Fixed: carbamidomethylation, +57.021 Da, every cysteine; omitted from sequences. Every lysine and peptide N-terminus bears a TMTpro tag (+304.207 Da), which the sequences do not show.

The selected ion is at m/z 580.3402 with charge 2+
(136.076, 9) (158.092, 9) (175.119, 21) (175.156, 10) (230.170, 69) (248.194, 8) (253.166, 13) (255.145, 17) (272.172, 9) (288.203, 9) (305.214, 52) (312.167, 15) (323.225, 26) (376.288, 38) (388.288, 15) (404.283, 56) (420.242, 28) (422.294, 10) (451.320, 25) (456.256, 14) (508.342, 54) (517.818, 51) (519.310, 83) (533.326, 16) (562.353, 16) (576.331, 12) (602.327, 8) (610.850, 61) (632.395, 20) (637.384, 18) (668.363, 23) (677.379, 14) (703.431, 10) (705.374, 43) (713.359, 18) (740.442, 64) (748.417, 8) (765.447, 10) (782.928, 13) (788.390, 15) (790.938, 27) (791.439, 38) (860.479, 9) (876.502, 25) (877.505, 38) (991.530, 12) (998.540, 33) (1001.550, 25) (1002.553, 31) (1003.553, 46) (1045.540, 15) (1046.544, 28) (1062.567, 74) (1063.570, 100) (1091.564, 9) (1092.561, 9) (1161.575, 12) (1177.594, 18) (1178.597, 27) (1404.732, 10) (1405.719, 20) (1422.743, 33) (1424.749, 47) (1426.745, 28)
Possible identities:
  DLVAQGPR (confidence 0.90)
Elemental formula: C44[13C]7H87N13[15N]2O15
Error: -2.0 ppm
Bond coverage: 6 of 7
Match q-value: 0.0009
Order not fixed by the main ion series: Q5-G6
Interpreted peaks: 158.09: y1-NH3 | 175.12: y1 | 255.15: y2-NH3 | 272.17: y2 | 305.21: intact tag | 312.17: y3-NH3 | 420.24: b1 | 533.33: b2 | 632.40: b3 | 703.43: b4 | 740.44: y7

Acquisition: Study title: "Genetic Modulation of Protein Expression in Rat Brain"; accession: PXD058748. The sample is from Rattus norvegicus. Sample conditions: material: whole brain. Peptides were generated by digestion with trypsin. Instrument = Orbitrap Fusion; fragmentation = HCD.